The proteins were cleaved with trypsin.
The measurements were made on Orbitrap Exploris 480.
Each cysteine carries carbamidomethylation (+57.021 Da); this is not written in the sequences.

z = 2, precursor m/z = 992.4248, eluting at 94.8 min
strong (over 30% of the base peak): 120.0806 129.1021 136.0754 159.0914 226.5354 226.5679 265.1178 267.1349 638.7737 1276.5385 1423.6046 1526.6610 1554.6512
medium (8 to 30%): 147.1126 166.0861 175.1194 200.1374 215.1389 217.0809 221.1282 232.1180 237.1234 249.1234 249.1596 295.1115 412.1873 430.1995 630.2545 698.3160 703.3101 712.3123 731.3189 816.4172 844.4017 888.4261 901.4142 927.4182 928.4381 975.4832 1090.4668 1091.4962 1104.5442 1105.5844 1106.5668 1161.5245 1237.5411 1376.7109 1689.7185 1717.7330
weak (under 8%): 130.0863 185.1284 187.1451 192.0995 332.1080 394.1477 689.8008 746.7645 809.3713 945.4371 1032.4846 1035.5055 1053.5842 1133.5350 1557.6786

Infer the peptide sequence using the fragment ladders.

For the precursor at m/z 992.4248 in charge state 2+, the neutral mass is 1982.835 Da.

With water plus a proton (19.018) as the starting point, the y ladder from the C-terminus reads:
y1 166.0861: +147.0683 = F
y2 267.1349: +101.0488 = T
y3 430.1995: +163.0646 = Y
Interval from the last y ion to the full peptide (MH+): 1553.64 = an unread stretch

With a proton (1.007) as the starting point, the b ladder from the N-terminus reads:
b 731.3189: +730.3116 = an unread stretch
b 844.4017: +113.0828 = L/I
b 945.4371: +101.0354 = T
b 1032.4846: +87.0475 = S
b 1161.5245: +129.0399 = E
b 1276.5385: +115.0140 = D
b 1423.6046: +147.0661 = F
b 1554.6512: +131.0466 = M
b 1717.7330: +163.0818 = Y
Spacing between the final b ion and MH+ minus water: 248.10 = possibly F + T, or M(+15.99) + T (order not shown)

Combined: [730.3116]LTSEDFMYTF. These steps give only the mass of each gap. L is written for L/I.

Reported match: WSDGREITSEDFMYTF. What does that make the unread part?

Gap 730.3116 -> WSDGRE (730.303)
The whole peptide comes to 1982.836 Da, against 1982.835 measured.

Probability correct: 0.99
Ions assigned: 136.0754 [Imm-Y], 120.0806 [Imm-F], 267.1349 [y2], 1276.5385 [b11], 1423.6046 [b12], 1554.6512 [b13], 265.1178 [YT internal], 159.0914 [Imm-W], 638.7737 [b11++], 1526.6610 [a13], 166.0861 [y1], 237.1234 [YT-CO internal], 844.4017 [b7], 1689.7185 [a14], 249.1234 [y2-H2O], 1161.5245 [b10], 412.1873 [y3-H2O], 215.1389 [IT internal], 1717.7330 [b14], 217.0809 [SE internal], 731.3189 [b6], 703.3101 [b12-H2O++], 712.3123 [b12++], 295.1115 [MY internal], 927.4182 [b8-H2O], 430.1995 [y3], 630.2545 [b11-NH3++], 187.1451 [IT-CO internal], 945.4371 [b8], 332.1080 [SED internal], 1032.4846 [b9], 394.1477 [DFM internal]